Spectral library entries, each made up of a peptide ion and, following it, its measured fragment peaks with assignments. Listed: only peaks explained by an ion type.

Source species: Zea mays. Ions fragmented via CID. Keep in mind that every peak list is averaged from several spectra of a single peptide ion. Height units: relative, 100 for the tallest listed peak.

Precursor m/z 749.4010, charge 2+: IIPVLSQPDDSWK
197.125 ... 2 [int. PV]
199.177 ... 2 [a2+]
227.171 ... 2 [b2+]
324.222 ... 1 [b3+]
397.238 ... 3 [int. PVLS]
420.217 ... 2 [y3+]
423.290 ... 3 [b4+]
535.243 ... 3 [y4+]
536.372 ... 3 [b5+]
538.248 ... 1 [y9++]
623.404 ... 1 [b6+]
627.303 ... 3 [y11-H2O++]
627.801 ... 3 [y11-NH3++]
636.309 ... 100 [y11++]
692.849 ... 4 [y12++]
729.309 ... 1 [y6-H2O+]
733.450 ... 1 [b7-H2O+]
747.320 ... 25 [y6+]
751.461 ... 2 [b7+]
857.367 ... 1 [y7-H2O+]
858.354 ... 3 [y7-NH3+]
875.378 ... 6 [y7+]
962.409 ... 19 [y8+]
1075.491 ... 17 [y9+]
1174.559 ... 4 [y10+]
1271.612 ... 14 [y11+]
Certainty: 0.99

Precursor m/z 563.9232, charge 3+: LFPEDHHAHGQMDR
233.162 ... 10 [a2+]
342.127 ... 4 [int. PED]
432.145 ... 4 [int. GQMD]
477.198 ... 21 [y12+++]
477.534 ... 23 [y12+++ isotope]
479.180 ... 12 [int. PEDH]
526.219 ... 9 [y13+++]
526.560 ... 7 [y13+++ isotope]
544.738 ... 24 [y9++]
588.245 ... 4 [y5-H2O+]
606.264 ... 18 [y5+]
616.237 ... 8 [int. PEDHH]
657.762 ... 6 [y11-H2O++]
666.770 ... 25 [y11++]
687.271 ... 6 [int. PEDHHA]
706.288 ... 19 [y12-H2O++]
715.296 ... 100 [y12++]
743.321 ... 20 [y6+]
796.338 ... 3 [y7-H2O+]
814.352 ... 23 [y7+]
951.412 ... 15 [y8+]
Certainty: 0.99

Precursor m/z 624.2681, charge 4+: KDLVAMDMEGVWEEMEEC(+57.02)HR
456.275 ... 15 [b4+]
527.310 ... 39 [b5+]
560.203 ... 14 [y8++]
644.730 ... 25 [y9-NH3++]
653.243 ... 65 [y9++]
658.348 ... 21 [b6+]
702.777 ... 19 [y10++]
730.284 ... 27 [y5+]
731.289 ... 57 [y11++]
773.374 ... 100 [b7+]
795.809 ... 41 [y12++]
904.411 ... 24 [b8+]
1090.476 ... 20 [b10+]
1119.404 ... 20 [y8+]
1305.479 ... 11 [y9+]
Certainty: 0.99

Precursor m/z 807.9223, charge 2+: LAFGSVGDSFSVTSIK
292.123 ... 9 [int. FGS]
332.191 ... 8 [b3+]
389.212 ... 11 [b4+]
448.267 ... 21 [y4+]
458.232 ... 12 [b5-H2O+]
476.243 ... 13 [b5+]
547.320 ... 17 [a6+]
557.300 ... 18 [b6-H2O+]
575.310 ... 15 [b6+]
613.806 ... 6 [y12++]
614.311 ... 7 [y12++ isotope]
634.368 ... 18 [y6+]
706.847 ... 12 [y14-H2O++]
715.852 ... 58 [y14++]
747.356 ... 8 [b8+]
751.367 ... 11 [y15++]
781.435 ... 15 [y7+]
798.907 ... 14 [p-H2O++]
868.466 ... 25 [y8+]
983.490 ... 22 [y9+]
1040.512 ... 100 [y10+]
1139.578 ... 25 [y11+]
1226.611 ... 16 [y12+]
1283.630 ... 25 [y13+]
1430.692 ... 6 [y14+]
Certainty: 0.99

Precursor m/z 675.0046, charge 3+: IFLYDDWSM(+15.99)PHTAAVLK
233.160 ... 43 [a2+]
261.155 ... 39 [b2+]
374.237 ... 18 [b3+]
394.117 ... 17 [int. YDD]
430.294 ... 15 [y4+]
501.334 ... 14 [y5+]
602.380 ... 24 [y6+]
628.818 ... 26 [y11++]
686.337 ... 44 [y12++]
739.435 ... 11 [y7+]
743.842 ... 61 [y13++]
793.374 ... 25 [y14-CH4SO++]
825.374 ... 100 [y14++]
836.487 ... 98 [y8+]
849.916 ... 19 [y15-CH4SO++]
881.914 ... 97 [y15++]
955.450 ... 31 [y16++]
983.523 ... 22 [y9+]
1006.553 ... 14 [y10-CH4SO+]
1070.556 ... 26 [y10+]
Certainty: 0.99